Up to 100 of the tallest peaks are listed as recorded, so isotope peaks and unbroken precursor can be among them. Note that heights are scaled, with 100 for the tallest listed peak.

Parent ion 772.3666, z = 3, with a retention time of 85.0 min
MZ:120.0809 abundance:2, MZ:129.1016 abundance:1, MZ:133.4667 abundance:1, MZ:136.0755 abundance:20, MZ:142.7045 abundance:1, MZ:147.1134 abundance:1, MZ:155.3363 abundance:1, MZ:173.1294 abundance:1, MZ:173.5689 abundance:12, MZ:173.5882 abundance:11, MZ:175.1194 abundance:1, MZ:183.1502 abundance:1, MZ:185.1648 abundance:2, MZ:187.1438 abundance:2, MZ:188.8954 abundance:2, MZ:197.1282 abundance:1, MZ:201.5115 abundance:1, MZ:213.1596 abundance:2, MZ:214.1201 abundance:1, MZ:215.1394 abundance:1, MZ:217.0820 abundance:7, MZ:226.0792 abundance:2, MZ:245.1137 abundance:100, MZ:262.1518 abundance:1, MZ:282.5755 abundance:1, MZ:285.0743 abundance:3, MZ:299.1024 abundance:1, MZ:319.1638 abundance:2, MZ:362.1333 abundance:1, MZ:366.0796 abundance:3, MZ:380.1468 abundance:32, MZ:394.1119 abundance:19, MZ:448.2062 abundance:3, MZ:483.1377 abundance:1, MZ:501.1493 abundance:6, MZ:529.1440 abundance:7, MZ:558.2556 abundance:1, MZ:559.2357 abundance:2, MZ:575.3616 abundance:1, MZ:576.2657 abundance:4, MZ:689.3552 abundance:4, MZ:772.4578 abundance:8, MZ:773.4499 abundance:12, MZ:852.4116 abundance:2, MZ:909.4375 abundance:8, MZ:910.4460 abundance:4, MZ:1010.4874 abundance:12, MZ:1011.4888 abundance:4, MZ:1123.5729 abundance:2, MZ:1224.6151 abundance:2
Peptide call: VLENGQC[+45.9877]SLTTITGYLQEDGK, probability 99%
Mods: methylthio (MMTS) blocking on C7
Molecular formula: C97H159N25O36S2
Calculated monoisotopic mass: 2314.0821 Da
Precursor mass error: -1.8 ppm
Explained intensity: 23%
Organism: Mus musculus
Stretches of unproven order: V1-L2, E3-T10, D19-G20
Marked peaks: 129.1016 y1-H2O; 136.0755 imm Y; 147.1134 y1; 185.1648 a2; 213.1596 b2; 319.1638 y3; 448.2062 y4; 558.2556 y5-H2O; 559.2357 y5-NH3; 576.2657 y5; 689.3552 y6; 852.4116 y7; 909.4375 y8; 910.4460 y8 isotope; 1010.4874 y9; 1011.4888 y9 isotope; 1123.5729 y10; 1224.6151 y11

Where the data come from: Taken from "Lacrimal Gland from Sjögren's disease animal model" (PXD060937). Source organism: Mus musculus. Lacrimal glands lysed in 8 M urea buffer, sonicated; 200 µg protein digested with trypsin/Lys-C on S-Trap; nanoLC (C18, 120 min gradient) on Orbitrap Fusion, DDA top-20 HCD, label-free quantitation. Sample details: material: lacrimal gland; strain: BALB/c; health: healthy control; time: 38 weeks of age; extract: urea lysate, S-Trap tryptic digest. Proteins were cut into peptides with trypsin. Instrument and fragmentation method: Orbitrap Fusion ETD, HCD.